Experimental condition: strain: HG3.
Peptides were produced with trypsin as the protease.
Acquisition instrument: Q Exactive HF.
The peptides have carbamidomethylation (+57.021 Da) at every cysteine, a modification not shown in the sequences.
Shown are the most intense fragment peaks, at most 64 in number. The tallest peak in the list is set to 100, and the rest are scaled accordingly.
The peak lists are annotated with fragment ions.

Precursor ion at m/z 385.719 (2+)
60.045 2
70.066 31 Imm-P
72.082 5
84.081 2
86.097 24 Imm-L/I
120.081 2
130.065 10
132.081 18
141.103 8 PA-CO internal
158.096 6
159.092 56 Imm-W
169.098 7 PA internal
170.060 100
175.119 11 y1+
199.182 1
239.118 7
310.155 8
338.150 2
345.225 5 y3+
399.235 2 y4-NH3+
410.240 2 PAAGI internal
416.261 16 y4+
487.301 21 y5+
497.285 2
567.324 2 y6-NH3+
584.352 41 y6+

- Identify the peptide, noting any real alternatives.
  WPAAGIR, probability 99%

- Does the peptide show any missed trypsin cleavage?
  Missed cleavages: none.

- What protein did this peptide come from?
  methylmalonate-semialdehyde dehydrogenase (CoA acylating) (PWF71_15125, A0AAJ6AN26, Microbacterium maritypicum), residues 483 to 489; it is shared, with other genes numbering 3.